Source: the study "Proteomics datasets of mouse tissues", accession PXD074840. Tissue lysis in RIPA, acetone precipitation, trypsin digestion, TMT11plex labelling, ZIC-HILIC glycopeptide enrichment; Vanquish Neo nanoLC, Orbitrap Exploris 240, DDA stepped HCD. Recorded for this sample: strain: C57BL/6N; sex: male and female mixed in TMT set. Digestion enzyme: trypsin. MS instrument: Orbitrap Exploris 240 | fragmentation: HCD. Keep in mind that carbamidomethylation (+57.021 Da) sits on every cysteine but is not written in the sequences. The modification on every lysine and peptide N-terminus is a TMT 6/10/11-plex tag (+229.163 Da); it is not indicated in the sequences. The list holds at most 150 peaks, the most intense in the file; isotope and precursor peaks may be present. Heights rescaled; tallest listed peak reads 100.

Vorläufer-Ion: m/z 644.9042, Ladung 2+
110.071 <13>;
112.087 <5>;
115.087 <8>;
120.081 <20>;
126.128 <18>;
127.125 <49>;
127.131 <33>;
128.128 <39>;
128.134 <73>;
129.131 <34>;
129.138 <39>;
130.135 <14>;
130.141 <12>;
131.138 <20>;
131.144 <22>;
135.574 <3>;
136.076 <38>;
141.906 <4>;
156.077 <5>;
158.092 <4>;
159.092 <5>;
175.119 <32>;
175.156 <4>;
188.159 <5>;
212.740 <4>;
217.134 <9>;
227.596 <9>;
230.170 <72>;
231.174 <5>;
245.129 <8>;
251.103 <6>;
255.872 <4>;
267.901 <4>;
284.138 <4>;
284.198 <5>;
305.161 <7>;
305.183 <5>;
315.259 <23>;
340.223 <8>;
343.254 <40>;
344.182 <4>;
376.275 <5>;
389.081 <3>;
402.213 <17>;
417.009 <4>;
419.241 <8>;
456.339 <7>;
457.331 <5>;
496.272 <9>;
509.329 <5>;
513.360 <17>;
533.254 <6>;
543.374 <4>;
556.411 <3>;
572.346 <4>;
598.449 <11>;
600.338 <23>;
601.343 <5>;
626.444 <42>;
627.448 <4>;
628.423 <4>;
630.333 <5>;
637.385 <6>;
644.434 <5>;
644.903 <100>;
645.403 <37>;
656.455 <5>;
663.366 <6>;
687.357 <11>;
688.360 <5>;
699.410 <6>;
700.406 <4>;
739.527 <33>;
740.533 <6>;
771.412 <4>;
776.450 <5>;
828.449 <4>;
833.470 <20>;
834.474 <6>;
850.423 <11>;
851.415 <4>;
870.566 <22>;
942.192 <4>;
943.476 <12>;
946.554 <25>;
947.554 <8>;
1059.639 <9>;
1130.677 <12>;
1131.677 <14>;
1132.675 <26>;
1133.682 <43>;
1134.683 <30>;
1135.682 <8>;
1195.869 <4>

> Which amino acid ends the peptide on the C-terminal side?
R (arginine).

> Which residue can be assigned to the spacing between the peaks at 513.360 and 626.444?
Delta = 113.084; match: leucine or isoleucine (L/I) (residue mass 113.084).

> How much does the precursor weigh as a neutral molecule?
1287.794 Da. Working: subtract the proton mass 1.00728 from the m/z, then multiply by 2.

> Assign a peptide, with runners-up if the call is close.
LLGLLMPFR
Estimated probability: 99%

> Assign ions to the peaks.
mz,ion
175.119,y1+
419.241,y3+
663.366,y5+
776.450,y6+
833.470,y7+
946.554,y8+
343.254,b1+
456.339,b2+
513.360,b3+
626.444,b4+
739.527,b5+
870.566,b6+
158.092,y1-NH3+
305.161,y2-NH3+
402.213,y3-NH3+
533.254,y4-NH3+
315.259,a1+
598.449,a4+
644.903,p++
217.134,int PF-CO
245.129,int PF
284.198,int LGL
112.087,imm R-NH3
120.081,imm F
230.170,tag ion
126.128,reporter
127.125,reporter
127.131,reporter
128.128,reporter
128.134,reporter
129.131,reporter
129.138,reporter
130.135,reporter
130.141,reporter
131.138,reporter
131.144,reporter
231.174,tag ion iso1
627.448,b4+ iso1
645.403,p++ iso1
740.533,b5+ iso1
834.474,y7+ iso1
947.554,y8+ iso1

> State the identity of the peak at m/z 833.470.
It is y7+ at m/z 833.470: the last 7 residues (GLLMPFR), charge 1+.

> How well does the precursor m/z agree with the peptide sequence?
-0.1 ppm, based on a calculated m/z of 644.9043.